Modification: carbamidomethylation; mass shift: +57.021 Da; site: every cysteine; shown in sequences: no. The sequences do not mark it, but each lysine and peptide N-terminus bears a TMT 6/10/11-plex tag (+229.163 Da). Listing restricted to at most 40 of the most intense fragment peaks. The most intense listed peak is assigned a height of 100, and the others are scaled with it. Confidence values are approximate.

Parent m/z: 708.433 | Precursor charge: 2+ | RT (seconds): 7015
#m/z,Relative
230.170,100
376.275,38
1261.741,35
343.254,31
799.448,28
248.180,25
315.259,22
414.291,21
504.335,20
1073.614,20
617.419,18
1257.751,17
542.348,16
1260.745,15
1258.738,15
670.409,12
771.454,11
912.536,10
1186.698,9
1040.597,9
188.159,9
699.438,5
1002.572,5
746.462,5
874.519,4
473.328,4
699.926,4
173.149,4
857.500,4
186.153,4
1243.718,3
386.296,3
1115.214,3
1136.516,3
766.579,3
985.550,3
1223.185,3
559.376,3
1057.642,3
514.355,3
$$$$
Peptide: LAQQELQK
Confidence in the match: almost certain
Other possibilities: n/a
Molecular formula: C57[13C]8H112N14[15N]2O18 | Intensity explained: 70%
Assigned peaks:
376.275: y1
504.335: y2
617.419: y3
746.462: y4
874.519: y5
1002.572: y6
1073.614: y7
343.254: b1
414.291: b2
542.348: b3
670.409: b4
799.448: b5
912.536: b6
1040.597: b7
857.500: y5-NH3
985.550: y6-NH3
315.259: a1
386.296: a2
514.355: a3
771.454: a5
699.926: p-NH3^2+
230.170: cleaved tag

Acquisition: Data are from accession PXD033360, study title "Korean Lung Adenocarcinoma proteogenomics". Biological source: Homo sapiens. Sample conditions: material: lung tissue; clinical group: never-smoker lung adenocarcinoma without EGFR or ALK alteration; extract: tryptic peptides, high-pH reversed-phase fraction, global proteome; fraction: 23. The digesting enzyme was trypsin. The peptide ions were fragmented by HCD; the mass spectrometer was Q Exactive.